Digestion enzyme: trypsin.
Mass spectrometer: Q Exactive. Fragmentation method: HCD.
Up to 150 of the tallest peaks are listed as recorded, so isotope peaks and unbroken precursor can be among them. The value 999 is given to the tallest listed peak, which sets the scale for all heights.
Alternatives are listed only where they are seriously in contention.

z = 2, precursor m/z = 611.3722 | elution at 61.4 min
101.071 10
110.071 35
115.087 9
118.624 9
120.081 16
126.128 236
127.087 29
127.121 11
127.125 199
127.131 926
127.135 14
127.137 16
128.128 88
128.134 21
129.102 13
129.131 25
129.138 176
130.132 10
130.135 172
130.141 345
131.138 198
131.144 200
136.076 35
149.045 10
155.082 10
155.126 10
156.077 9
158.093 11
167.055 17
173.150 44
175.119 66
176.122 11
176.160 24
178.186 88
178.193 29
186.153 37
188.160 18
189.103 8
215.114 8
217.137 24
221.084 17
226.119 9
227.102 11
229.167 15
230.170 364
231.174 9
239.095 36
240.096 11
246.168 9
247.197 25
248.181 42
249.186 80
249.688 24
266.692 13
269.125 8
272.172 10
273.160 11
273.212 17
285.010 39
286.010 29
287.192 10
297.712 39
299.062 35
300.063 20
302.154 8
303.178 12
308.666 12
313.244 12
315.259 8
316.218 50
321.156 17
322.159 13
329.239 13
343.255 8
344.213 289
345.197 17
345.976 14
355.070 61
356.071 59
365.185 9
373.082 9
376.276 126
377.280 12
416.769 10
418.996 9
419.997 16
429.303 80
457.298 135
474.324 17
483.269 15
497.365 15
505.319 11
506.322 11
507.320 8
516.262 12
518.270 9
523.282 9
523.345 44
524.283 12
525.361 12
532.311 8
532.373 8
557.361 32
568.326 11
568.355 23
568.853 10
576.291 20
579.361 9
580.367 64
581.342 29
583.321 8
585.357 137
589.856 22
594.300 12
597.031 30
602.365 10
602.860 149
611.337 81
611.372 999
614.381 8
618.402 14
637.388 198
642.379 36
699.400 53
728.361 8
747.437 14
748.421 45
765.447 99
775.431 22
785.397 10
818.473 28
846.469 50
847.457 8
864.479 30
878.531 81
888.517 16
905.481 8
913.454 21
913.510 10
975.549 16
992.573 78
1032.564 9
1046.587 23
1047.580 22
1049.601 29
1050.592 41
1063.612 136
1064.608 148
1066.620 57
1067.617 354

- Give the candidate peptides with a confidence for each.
  [TMT6plex]-NLQGGFK[TMT6plex] (confidence 0.99)

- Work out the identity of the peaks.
  101.071 [Imm-Q], 120.081 [Imm-F], 126.128 [reporter], 127.121 [reporter], 127.125 [reporter], 127.131 [reporter], 127.135 [reporter], 127.137 [reporter], 128.128 [reporter], 128.134 [reporter], 129.131 [reporter], 129.138 [reporter], 130.132 [reporter], 130.135 [reporter], 130.141 [reporter], 131.138 [reporter], 131.144 [reporter], 230.170 [intact tag], 231.174 [intact tag 13C], 316.218 [a1], 344.213 [b1], 376.276 [y1], 377.280 [y1 13C], 429.303 [a2], 457.298 [b2], 506.322 [y2-17], 523.345 [y2], 557.361 [a3], 568.326 [b3-17], 580.367 [y3], 585.357 [b3], 602.365 [precursor-18^2], 602.860 [precursor-17^2], 611.372 [precursor^2], 614.381 [a4], 637.388 [y4], 642.379 [b4], 699.400 [b5], 748.421 [y5-17], 765.447 [y5], 818.473 [a6], 846.469 [b6], 878.531 [y6]